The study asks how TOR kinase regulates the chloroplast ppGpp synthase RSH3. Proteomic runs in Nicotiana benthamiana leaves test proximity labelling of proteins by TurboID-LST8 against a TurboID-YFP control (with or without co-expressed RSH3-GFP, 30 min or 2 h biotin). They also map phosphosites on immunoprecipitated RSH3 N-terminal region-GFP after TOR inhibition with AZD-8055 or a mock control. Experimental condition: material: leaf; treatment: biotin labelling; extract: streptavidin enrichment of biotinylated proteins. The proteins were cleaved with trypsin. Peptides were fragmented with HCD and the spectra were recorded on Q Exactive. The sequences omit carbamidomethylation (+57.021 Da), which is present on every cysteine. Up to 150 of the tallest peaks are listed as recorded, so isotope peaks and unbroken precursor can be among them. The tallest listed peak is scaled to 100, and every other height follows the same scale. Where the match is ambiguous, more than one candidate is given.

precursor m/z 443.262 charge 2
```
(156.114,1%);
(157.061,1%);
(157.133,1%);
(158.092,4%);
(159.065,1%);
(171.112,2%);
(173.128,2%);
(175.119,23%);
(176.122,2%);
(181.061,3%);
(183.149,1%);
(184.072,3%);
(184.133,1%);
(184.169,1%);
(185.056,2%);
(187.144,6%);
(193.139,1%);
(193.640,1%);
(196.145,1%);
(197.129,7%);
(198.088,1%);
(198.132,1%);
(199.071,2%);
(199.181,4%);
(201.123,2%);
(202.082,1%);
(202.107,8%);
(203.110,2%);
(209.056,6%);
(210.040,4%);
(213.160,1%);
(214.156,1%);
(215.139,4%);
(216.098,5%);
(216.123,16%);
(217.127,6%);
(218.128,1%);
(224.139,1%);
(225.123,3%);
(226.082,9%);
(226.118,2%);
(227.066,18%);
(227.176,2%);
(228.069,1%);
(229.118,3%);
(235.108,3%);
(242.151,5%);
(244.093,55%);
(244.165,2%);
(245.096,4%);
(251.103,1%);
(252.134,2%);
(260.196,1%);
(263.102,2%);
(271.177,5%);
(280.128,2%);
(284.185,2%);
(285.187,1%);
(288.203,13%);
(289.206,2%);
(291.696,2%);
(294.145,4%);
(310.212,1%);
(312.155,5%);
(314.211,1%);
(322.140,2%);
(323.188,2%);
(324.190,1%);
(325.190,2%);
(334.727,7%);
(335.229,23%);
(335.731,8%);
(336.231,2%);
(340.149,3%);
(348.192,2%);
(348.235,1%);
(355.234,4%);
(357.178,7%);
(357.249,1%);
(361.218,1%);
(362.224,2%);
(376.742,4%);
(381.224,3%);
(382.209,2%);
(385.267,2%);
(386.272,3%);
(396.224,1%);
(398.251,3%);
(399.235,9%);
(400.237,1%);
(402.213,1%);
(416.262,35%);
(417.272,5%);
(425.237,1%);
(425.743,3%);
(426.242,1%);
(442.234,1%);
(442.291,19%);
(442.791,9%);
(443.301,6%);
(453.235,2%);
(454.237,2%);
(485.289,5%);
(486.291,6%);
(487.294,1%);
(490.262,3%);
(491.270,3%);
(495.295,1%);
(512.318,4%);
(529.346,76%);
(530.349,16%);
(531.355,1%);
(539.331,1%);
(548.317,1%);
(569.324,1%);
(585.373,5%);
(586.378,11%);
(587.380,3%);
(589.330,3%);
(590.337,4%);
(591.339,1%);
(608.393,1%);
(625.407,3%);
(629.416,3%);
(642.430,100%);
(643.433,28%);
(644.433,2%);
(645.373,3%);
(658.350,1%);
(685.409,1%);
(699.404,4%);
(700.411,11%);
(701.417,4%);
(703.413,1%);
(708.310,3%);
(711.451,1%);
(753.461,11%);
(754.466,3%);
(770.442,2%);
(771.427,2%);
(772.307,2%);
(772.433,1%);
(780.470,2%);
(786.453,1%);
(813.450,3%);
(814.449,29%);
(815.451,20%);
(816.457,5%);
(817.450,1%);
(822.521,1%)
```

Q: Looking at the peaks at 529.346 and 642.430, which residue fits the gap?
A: gap=113.084; residue=leucine or isoleucine (L/I); residue mass=113.084

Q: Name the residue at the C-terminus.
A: Arginine (R).

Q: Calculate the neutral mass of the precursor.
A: 884.509 Da, obtained as 2 × (m/z − 1.00728).

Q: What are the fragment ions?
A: 175.12: y(1); 288.20: y(2); 416.26: y(3); 529.35: y(4); 642.43: y(5); 244.09: b(2); 357.18: b(3); 158.09: y(1)-NH3; 271.18: y(2)-NH3; 398.25: y(3)-H2O; 399.24: y(3)-NH3; 512.32: y(4)-NH3; 625.41: y(5)-NH3; 753.46: y(6)-NH3; 226.08: b(2)-H2O; 227.07: b(2)-NH3; 340.15: b(3)-NH3; 453.24: b(4)-NH3; 216.10: a(2); 199.18: internal LL-CO; 214.16: internal QL-CO; 227.18: internal LL; 242.15: internal QL; 355.23: internal QLL; 176.12: y(1) isotope; 228.07: b(2)-NH3 isotope; 245.10: b(2) isotope; 289.21: y(2) isotope; 400.24: y(3)-NH3 isotope; 530.35: y(4) isotope; 531.36: y(4) 2nd isotope; 643.43: y(5) isotope; 644.43: y(5) 2nd isotope; 754.47: y(6)-NH3 isotope

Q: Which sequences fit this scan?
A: DQLLQLR
Certainty: high

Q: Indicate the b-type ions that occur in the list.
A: b2 and b3.

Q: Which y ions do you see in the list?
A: y1, y2, y3, y4 and y5.

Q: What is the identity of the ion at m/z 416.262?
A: The ion y(3) accounts for m/z 416.262: the last 3 residues (QLR), charge 1+.